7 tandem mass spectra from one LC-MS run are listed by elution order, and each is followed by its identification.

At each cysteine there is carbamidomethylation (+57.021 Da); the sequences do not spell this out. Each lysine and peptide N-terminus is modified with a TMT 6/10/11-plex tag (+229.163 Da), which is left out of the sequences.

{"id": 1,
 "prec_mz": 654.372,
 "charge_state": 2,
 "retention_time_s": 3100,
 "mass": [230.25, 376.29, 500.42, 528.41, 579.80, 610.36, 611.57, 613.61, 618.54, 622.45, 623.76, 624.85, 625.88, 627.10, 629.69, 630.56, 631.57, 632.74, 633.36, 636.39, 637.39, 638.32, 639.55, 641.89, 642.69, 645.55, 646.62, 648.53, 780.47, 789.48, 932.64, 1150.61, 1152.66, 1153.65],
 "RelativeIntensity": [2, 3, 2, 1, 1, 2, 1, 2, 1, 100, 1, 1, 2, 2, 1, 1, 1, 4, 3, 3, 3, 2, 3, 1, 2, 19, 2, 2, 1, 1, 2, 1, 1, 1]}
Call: AQVM[+15.9949]QEK
Reliability: 0.90
Assignments: p-H2O²⁺ = 645.55, y3 = 633.36, y1 = 376.29, b6 = 932.64

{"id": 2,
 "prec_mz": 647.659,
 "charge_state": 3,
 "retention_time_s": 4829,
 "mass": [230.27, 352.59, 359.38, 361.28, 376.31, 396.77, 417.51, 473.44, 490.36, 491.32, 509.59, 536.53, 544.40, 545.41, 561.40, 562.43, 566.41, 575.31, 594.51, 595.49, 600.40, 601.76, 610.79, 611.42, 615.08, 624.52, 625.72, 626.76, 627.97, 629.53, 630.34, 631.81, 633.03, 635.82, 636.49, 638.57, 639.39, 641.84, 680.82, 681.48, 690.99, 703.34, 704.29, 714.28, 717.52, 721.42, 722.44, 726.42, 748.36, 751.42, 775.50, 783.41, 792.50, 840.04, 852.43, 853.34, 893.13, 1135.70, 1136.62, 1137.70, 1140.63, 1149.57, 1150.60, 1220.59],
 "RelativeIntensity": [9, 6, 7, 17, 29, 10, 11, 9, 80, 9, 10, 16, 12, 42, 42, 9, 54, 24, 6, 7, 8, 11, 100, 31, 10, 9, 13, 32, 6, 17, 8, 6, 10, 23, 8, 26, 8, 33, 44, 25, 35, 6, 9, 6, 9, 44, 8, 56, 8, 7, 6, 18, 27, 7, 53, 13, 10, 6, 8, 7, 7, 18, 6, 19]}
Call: CMETTPSLACANK
Reliability: 0.99
Assignments: b9²⁺ = 610.79, y2 = 490.36, b11²⁺ = 726.42, b8-H2O²⁺ = 566.41, b5 = 852.43, y4 = 721.42, y3 = 561.40, y8²⁺ = 545.41, b10²⁺ = 690.99, p-H2O³⁺ = 641.84, y1 = 376.31, y5 = 792.50, b8²⁺ = 575.31, b9 = 1220.59, b12²⁺ = 783.41, b8 = 1149.57, y4²⁺ = 361.28, y8-H2O²⁺ = 536.53, b5 isotope = 853.34, y3-NH3 = 544.40, y5²⁺ = 396.77, b11-H2O²⁺ = 717.52, y2 isotope = 491.32, y3 isotope = 562.43, y4 isotope = 722.44, y1-NH3 = 359.38, b4 = 751.42, y5-NH3 = 775.50, b8 isotope = 1150.60, y4-H2O = 703.34

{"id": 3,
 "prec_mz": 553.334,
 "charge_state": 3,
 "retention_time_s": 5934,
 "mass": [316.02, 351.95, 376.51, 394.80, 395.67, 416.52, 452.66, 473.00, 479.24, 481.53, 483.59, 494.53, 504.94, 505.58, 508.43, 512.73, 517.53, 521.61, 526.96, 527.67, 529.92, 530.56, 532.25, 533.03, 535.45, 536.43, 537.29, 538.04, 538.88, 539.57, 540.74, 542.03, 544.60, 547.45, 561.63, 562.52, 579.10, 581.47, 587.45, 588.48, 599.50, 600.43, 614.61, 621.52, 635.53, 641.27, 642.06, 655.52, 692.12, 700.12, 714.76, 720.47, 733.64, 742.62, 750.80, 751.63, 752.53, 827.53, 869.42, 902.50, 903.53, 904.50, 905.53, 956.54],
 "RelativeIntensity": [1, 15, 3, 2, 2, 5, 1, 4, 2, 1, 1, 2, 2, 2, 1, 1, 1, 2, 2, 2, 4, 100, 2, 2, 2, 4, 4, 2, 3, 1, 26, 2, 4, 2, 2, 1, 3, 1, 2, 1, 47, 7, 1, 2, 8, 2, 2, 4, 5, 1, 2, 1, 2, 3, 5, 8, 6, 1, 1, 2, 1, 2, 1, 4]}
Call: KDELDPLLTR
Reliability: 0.99
Assignments: b5²⁺ = 530.56, y5 = 599.50, b2²⁺ = 351.95, b7²⁺ = 635.53, y5 isotope = 600.43, b8²⁺ = 692.12, b4²⁺ = 473.00, y9²⁺ = 536.43, y8 = 956.54, b6²⁺ = 579.10, b9²⁺ = 742.62

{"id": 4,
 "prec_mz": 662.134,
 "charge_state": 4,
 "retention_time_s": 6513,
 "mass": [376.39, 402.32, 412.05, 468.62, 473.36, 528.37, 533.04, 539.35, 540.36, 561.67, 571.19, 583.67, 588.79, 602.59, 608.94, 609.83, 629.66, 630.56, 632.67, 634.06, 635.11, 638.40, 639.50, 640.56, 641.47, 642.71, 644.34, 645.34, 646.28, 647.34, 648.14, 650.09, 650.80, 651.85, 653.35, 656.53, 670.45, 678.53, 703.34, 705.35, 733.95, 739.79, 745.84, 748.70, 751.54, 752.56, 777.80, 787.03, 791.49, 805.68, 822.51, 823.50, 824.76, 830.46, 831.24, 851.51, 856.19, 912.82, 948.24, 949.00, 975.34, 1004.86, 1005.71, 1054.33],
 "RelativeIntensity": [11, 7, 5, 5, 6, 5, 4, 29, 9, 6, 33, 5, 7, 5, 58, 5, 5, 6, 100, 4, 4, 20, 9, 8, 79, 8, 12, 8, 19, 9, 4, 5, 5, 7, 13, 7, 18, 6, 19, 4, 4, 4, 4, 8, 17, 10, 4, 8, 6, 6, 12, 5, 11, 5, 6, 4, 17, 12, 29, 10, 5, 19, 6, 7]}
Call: REDKSPIAPEELALVHNLR
Reliability: 0.99
Assignments: b13³⁺ = 632.67, b12³⁺ = 608.94, b11³⁺ = 571.19, b13²⁺ = 948.24, y4 = 539.35, y5 = 638.40, b14²⁺ = 1004.86, b15³⁺ = 703.34, y11²⁺ = 646.28, b14³⁺ = 670.45, y6 = 751.54, b11²⁺ = 856.19, y7 = 822.51, b12²⁺ = 912.82, b18³⁺ = 824.76, y6²⁺ = 376.39, y6 isotope = 752.56, y4 isotope = 540.36, y5 isotope = 639.50, b15²⁺ = 1054.33, y3 = 402.32, b10²⁺ = 791.49, y7 isotope = 823.50, y9²⁺ = 533.04

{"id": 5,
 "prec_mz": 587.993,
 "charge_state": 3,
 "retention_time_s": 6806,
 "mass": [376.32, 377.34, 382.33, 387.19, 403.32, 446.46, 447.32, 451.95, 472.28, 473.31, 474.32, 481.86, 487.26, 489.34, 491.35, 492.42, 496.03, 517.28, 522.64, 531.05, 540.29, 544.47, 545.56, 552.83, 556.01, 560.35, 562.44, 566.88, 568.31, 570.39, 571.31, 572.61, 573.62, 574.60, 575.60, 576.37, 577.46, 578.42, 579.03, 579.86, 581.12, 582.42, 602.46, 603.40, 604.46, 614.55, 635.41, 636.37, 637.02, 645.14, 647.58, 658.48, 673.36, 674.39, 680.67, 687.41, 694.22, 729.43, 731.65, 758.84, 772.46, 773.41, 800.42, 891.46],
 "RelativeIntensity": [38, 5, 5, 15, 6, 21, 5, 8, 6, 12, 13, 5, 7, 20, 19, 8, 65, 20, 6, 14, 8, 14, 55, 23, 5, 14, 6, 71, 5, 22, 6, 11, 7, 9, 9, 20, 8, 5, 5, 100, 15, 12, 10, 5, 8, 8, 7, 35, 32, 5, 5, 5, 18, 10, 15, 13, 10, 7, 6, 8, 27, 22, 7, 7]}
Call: ELYQQVVAQADLR
Reliability: 0.90
Assignments: b6²⁺ = 496.03, b7²⁺ = 545.56, y7 = 772.46, y6 = 673.36, b8²⁺ = 581.12, y7²⁺ = 387.19, b10²⁺ = 680.67, y4 = 474.32, y6 isotope = 674.39, y5 = 602.46, b5 = 891.46, b3 = 635.41, y3 = 403.32, b2 = 472.28, y5 isotope = 603.40

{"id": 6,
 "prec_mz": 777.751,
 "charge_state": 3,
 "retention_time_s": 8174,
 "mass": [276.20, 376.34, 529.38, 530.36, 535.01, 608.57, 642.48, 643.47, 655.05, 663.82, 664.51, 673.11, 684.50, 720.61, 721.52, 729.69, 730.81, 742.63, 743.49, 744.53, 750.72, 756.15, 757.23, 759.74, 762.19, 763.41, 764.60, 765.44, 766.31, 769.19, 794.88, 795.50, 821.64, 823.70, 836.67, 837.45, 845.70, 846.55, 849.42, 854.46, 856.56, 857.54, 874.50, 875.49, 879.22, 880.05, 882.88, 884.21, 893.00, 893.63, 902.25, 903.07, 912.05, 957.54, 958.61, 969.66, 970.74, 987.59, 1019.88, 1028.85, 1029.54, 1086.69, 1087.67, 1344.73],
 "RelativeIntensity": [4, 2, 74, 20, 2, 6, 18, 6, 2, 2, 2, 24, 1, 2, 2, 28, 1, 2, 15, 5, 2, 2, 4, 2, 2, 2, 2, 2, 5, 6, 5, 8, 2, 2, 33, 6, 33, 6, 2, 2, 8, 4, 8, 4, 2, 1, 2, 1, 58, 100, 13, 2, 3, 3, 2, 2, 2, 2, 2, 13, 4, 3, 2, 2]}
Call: LNINTATEEELMTLPGVTR
Reliability: 0.99
Assignments: y5 = 529.38, b14-H2O²⁺ = 893.00, b13-H2O²⁺ = 836.67, b13²⁺ = 845.70, b11²⁺ or y13-H2O²⁺ = 729.69, b10²⁺ = 673.11, y5 isotope = 530.36, y6 = 642.48, y7 = 743.49, b14²⁺ = 902.25, b17²⁺ = 1028.85, b6 = 856.56, y8 = 874.50, b9²⁺ = 608.57, y6 isotope = 643.47, y7 isotope = 744.53, b12²⁺ = 794.88, y8 isotope = 875.49, y2 = 276.20, b8 = 1086.69, b7 = 957.54, b8 isotope = 1087.67, b11-H2O²⁺ = 720.61, b10 = 1344.73, y9 = 987.59, b7 isotope = 958.61, b4 = 684.50

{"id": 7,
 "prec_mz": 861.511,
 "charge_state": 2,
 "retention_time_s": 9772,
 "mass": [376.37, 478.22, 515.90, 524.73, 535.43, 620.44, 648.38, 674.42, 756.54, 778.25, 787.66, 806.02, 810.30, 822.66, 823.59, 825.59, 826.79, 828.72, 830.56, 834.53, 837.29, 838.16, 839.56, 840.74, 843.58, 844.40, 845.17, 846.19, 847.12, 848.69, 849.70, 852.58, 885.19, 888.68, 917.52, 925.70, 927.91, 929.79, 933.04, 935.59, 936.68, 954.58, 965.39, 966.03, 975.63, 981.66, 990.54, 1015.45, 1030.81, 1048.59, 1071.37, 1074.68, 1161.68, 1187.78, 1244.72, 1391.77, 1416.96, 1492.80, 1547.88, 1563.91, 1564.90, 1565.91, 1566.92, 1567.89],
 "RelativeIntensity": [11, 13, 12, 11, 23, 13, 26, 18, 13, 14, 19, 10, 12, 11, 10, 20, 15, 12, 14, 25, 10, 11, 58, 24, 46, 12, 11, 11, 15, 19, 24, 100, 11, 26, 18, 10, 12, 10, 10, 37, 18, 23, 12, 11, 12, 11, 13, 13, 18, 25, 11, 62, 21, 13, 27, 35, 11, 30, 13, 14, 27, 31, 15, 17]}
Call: TFGIWTLLSSVIR
Reliability: 0.99
Assignments: p-H2O²⁺ = 852.58, y9 = 1074.68, b6 = 935.59, y12 = 1391.77, y11 = 1244.72, b4 = 648.38, y8 = 888.68, b7 = 1048.59, b5 = 834.53, b3 = 535.43, b8 = 1161.68, y7 = 787.66, b6 isotope = 936.68, y6 = 674.42, b6-H2O = 917.52, a4 = 620.44, b2 = 478.22, y10 = 1187.78, b12 = 1547.88

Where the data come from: Biological source: Homo sapiens. Protease used: trypsin. Tandem mass spectra were obtained on Orbitrap Fusion Lumos by means of CID fragmentation. Expect fragment mass errors of up to 0.5 m/z.